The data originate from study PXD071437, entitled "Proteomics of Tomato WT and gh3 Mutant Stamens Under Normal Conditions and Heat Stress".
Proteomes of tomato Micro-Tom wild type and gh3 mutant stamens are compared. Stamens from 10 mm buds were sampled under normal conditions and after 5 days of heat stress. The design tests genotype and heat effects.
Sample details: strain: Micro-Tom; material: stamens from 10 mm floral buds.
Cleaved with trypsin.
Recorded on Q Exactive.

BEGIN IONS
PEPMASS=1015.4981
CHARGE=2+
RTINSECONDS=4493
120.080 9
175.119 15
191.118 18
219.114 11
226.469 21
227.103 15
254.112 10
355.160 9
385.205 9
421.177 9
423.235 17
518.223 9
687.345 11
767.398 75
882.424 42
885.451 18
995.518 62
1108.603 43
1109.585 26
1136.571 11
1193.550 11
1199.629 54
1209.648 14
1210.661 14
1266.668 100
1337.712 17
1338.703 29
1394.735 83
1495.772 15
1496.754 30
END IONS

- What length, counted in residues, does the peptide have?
  20 residues.

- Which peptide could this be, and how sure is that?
  AFDSNTGAGTIIDSGTVFTR
Chance of being right: 99%
Other possibilities: none

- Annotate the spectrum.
  Imm-F: 120.08
y1: 175.12
a2: 191.12
b2: 219.11
b4: 421.18
y3: 423.24
y7: 767.40
y8: 882.42
y9: 995.52
y10: 1108.60
y11: 1209.65
y11 isotope: 1210.66
y12: 1266.67
y13: 1337.71
y14: 1394.74
y15: 1495.77

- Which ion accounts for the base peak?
  Peak at m/z 1266.668, assigned y12: the last 12 residues (GTIIDSGTVFTR), charge 1+.

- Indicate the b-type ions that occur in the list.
  b2 and b4.

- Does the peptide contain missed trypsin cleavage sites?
  None were missed.

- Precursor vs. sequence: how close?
  Calculated m/z: 1015.4949; error: +3.2 ppm.